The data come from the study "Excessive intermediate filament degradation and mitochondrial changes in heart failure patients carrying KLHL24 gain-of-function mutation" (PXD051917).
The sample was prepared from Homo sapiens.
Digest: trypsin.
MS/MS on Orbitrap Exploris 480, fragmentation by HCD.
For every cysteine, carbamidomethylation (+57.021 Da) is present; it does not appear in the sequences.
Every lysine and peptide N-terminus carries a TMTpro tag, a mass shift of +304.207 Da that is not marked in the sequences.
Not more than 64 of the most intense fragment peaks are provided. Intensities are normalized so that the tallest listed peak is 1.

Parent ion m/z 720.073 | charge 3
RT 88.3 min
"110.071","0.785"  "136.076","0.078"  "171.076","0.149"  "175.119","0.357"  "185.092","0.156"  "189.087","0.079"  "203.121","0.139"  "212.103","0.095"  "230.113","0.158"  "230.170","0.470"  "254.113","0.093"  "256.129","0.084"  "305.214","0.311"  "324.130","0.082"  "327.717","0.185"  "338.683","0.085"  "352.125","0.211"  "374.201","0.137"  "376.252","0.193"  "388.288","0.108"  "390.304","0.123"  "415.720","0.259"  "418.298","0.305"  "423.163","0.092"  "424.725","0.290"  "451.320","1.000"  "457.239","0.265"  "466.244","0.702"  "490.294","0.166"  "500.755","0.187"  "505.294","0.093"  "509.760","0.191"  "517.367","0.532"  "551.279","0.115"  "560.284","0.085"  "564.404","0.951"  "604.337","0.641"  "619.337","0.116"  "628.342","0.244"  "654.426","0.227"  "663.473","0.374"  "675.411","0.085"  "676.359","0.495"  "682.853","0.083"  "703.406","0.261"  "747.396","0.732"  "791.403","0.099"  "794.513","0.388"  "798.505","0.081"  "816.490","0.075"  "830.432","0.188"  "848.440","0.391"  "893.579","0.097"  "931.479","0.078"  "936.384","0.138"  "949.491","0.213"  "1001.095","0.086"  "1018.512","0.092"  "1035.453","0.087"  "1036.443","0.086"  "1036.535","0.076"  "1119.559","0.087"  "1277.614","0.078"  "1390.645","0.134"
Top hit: AEGGGATTSTQVMVIK
Est. probability: 0.99
Other candidates: none close
Molecular formula: C80[13C]14H162N20[15N]4O30S
Matched intensity: 40%
Protein match: Methyl-CpG-binding protein 2 (MECP2, P51608)
Organism: Homo sapiens
Neutral mass: 2157.197 Da
Peak identities: y1 451.320, y2 564.404, b6 747.396, b5 676.359, b7 848.440, y4 794.513, y3 663.473, whole tag 305.214, b8 949.491, b1 376.252, b7-H2O 830.432, internal-GAT 230.113, b4 619.337, y5 893.579, internal-GAT-H2O 212.103, b2 505.294, b9-H2O 1018.512, b10-H2O 1119.559, b8-H2O 931.479